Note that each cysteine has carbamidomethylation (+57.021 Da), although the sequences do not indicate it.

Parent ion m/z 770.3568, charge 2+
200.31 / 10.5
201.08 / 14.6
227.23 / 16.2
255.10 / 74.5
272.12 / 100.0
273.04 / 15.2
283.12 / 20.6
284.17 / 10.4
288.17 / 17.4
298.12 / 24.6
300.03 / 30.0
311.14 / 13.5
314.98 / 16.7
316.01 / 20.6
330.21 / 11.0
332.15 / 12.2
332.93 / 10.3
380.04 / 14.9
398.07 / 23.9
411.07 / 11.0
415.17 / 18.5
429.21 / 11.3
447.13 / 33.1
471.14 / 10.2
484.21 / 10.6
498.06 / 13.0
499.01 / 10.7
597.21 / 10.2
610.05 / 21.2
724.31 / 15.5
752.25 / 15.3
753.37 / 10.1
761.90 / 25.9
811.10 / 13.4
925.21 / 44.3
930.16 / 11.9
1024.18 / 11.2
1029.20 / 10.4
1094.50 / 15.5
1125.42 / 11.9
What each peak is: y3 = 332.15; y4 = 447.13; y5 = 610.05; y6 = 724.31; y7 = 811.10; y8 = 925.21; y9 = 1024.18; y10 = 1125.42; b2 = 300.03; b3 = 415.17; b8 = 930.16; y2-NH3 = 201.08; y3-NH3 = 314.98; b4-H2O = 498.06; b5-H2O = 597.21; a2 = 272.12
Likeliest peptide: WLDTVNSNYDNAK
Match confidence: near certain
Chemical formula: C67H98N18O24
Explained intensity: 48%
Cleavages seen: 9 of 12
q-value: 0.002
From protein: tRNA nuclease WapA (wapA, Q07833)
Residues: 399-411
Species: Bacillus subtilis

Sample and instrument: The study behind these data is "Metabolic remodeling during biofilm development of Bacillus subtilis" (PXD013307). This one is from Bacillus subtilis subsp. subtilis NCIB 3610 = ATCC 6051 = DSM 10. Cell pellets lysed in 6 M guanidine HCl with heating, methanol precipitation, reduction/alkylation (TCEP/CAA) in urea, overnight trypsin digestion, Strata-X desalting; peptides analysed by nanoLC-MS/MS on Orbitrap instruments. enzyme=trypsin. The method of fragmentation was HCD. The fragment scans are low resolution (about ±0.5 m/z).